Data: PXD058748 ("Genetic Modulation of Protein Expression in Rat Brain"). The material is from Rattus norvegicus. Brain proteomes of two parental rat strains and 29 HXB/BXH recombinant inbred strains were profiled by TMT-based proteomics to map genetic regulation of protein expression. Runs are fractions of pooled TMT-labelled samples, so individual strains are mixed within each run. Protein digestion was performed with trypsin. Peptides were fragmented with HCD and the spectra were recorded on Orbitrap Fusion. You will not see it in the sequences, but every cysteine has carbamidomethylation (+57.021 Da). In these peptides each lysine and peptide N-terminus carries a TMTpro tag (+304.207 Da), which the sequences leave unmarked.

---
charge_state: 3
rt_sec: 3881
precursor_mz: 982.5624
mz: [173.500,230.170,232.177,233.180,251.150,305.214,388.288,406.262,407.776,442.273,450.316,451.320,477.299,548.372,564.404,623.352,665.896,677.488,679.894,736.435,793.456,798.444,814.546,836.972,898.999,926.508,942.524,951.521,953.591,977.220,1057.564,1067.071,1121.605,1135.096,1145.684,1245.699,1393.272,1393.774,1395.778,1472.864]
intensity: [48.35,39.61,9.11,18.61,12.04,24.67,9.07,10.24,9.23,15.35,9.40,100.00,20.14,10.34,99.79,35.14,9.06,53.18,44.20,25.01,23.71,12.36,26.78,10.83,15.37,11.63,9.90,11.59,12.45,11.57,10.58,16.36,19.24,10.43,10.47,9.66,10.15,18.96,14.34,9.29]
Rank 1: TKDEYLINSQTTEHIIK
Estimated confidence: 99%
Lower-ranked matches: none found
PTMs: only the fixed ones | Chemical formula: C113[13C]21H220N26[15N]6O40 | Calculated mass: 2944.6691 Da | Precursor mass error: -1.3 ppm | Share of listed intensity explained: 65% | Bond coverage: 13 of 16 | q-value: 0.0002 | From protein: Isoleucine--tRNA ligase, mitochondrial (Iars2, A0A0G2K261) | Precursor neutral mass: 2944.665 Da
Peak identities: 251.150: int HI | 305.214: intact tag | 406.262: b(1) | 407.776: y(4)(2+) | 451.320: y(1) | 477.299: b(3)(2+) | 564.404: y(2) | 623.352: b(5)(2+) | 677.488: y(3) | 679.894: b(6)(2+) | 736.435: b(7)(2+) | 793.456: b(8)(2+) | 814.546: y(4) | 836.972: b(9)(2+) | 942.524: b(11)-18(2+) | 951.521: b(11)(2+) | 953.591: b(3) | 1057.564: b(13)-18(2+) | 1135.096: b(14)(2+) | 1145.684: y(7) | 1245.699: b(5)